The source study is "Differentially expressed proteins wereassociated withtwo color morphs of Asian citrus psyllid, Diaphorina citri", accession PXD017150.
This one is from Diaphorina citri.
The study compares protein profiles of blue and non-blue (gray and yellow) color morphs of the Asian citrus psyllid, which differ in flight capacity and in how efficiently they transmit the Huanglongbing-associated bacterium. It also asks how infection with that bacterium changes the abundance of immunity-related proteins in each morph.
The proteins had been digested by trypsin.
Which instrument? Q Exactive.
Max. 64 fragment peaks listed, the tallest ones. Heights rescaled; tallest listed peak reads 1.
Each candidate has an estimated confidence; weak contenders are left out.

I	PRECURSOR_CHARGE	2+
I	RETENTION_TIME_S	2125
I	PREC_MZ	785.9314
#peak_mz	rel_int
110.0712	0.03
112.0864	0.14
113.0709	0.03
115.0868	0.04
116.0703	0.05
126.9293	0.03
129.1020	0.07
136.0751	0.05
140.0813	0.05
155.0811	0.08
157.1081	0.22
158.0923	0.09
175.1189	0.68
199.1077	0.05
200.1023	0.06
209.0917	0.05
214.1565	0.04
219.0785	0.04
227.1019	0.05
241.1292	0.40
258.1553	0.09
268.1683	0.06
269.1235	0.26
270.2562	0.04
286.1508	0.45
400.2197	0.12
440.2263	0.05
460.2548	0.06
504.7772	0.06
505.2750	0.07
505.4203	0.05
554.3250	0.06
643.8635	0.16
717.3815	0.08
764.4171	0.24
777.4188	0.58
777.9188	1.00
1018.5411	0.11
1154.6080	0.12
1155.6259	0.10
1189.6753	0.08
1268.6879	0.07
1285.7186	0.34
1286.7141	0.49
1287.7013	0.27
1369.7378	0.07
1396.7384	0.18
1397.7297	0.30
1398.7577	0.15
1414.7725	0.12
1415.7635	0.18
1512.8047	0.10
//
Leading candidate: REPGLTLSTAQLER, 0.99
Mods: none
Elemental formula: C66H115N21O23
Calculated monoisotopic mass: 1569.8475 Da
Matched intensity: 73%
Precursor neutral mass: 1569.848 Da
Residues the ladder does not order: P3-G4, T6-S8, T9-Q11, L12-E13
Peaks accounted for: 112.0864 (imm. R-NH3), 155.0811 (int. PG), 157.1081 (y1-H2O), 158.0923 (y1-NH3), 175.1189 (y1), 199.1077 (int. EP-CO), 200.1023 (int. AQ), 209.0917 (int. EP-H2O), 227.1019 (int. EP), 258.1553 (a2), 269.1235 (b2-NH3), 286.1508 (b2), 400.2197 (y3-NH3), 440.2263 (b4), 504.7772 (b10-H2O^2+), 505.2750 (b10-NH3^2+), 717.3815 (y6), 777.4188 (precursor-NH3^2+), 777.9188 (precursor-NH3^2+ isotope), 1018.5411 (y9), 1154.6080 (b11), 1268.6879 (y12-NH3), 1285.7186 (y12), 1286.7141 (y12 isotope), 1396.7384 (b13), 1397.7297 (y13-NH3), 1414.7725 (y13), 1415.7635 (y13 isotope)